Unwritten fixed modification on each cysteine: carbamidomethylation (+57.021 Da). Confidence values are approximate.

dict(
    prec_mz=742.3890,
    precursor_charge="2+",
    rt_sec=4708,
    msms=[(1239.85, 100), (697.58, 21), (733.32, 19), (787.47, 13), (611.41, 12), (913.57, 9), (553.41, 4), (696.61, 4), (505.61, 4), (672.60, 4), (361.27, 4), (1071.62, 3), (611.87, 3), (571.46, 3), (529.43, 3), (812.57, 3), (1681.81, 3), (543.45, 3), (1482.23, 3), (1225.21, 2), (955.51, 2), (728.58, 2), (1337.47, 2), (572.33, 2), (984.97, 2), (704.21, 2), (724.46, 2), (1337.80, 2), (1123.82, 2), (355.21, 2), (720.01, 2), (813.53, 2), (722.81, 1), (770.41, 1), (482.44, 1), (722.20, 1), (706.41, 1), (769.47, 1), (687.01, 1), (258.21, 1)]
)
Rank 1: IMPASATDPAPATLK
Confidence: 99%
Formula: C65H110N16O21S
Theoretical neutral mass: 1482.7752 Da
Share of listed intensity explained: 82%
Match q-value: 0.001
Peak assignments:
y3: 361.27
y5: 529.43
a6: 543.45
b6-H2O: 553.41
b6: 571.46
y13-H2O 2+: 611.41
b7: 672.60
y7: 697.58
precursor-H2O 2+: 733.32
b8-H2O: 769.47
b8: 787.47
y8: 812.57
y8 iso1: 813.53
y9: 913.57
b10: 955.51
y11: 1071.62
b12: 1123.82
y13: 1239.85
b14: 1337.80

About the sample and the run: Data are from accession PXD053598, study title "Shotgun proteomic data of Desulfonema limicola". The sample was sourced from Desulfonema limicola str. Jadebusen. Conditions of this sample: strain: Jadebusen; material: cells; extract: whole-cell urea/thiourea lysate, tryptic in-solution digest (shotgun). Enzyme used for proteolysis: trypsin. Instrument of acquisition: Bruker Daltonics amaZon series. Fragment masses are of low resolution, good to about 0.5 m/z.